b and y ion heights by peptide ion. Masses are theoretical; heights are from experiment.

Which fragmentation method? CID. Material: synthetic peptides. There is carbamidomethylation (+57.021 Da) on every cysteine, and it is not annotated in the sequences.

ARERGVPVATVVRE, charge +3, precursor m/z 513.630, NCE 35
228.146 5 [b2]
257.148 14 [b4 2+]
285.659 19 [b5 2+]
304.162 10 [y2]
335.193 14 [b6 2+]
357.188 10 [b3]
383.720 10 [b7 2+]
403.230 19 [y3]
433.254 24 [b8 2+]
435.756 24 [y8 2+]
468.772 38 [b9 2+]
485.290 19 [y9 2+]
502.298 76 [y4]
519.296 29 [b10 2+]
568.830 57 [b11 2+]
591.851 19 [y11 2+]
603.346 48 [y5]
618.365 62 [b12 2+]
656.373 38 [y12 2+]
669.379 5 [b6]
674.383 100 [y6]
773.452 19 [y7]
870.504 29 [y8]

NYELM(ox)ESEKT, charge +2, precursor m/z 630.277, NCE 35
248.160 11 [y2]
278.114 40 [b2]
377.203 5 [y3]
407.156 37 [b3]
464.235 15 [y4]
491.724 1 [y8 2+]
520.240 13 [b4]
570.747 29 [b9 2+]
573.255 21 [y9 2+]
593.278 21 [y5]
667.276 16 [b5]
740.313 38 [y6]
796.318 15 [b6]
853.397 60 [y7]
883.350 8 [b7]
982.440 100 [y8]
1012.393 48 [b8]
1140.488 6 [b9]

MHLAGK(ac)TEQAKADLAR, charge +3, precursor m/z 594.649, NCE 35
269.107 21 [b2]
359.240 4 [y3]
382.191 14 [b3]
436.751 1 [y8 2+]
453.228 3 [b4]
474.267 1 [y4]
501.272 2 [y9 2+]
545.304 4 [y5]
555.274 2 [b10 2+]
636.849 2 [y11 2+]
665.360 21 [y12 2+]
673.399 2 [y6]
680.355 1 [b6]
700.878 52 [y13 2+]
712.354 4 [b13 2+]
744.436 2 [y7]
757.420 100 [y14 2+]
825.950 7 [y15 2+]
872.495 1 [y8]
910.445 1 [b8]

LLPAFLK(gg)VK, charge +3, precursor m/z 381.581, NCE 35
147.113 1 [y1]
227.175 23 [b2]
246.181 1 [y2]
458.784 100 [y7 2+]
488.319 2 [y3]
515.326 2 [y8 2+]
542.334 2 [b5]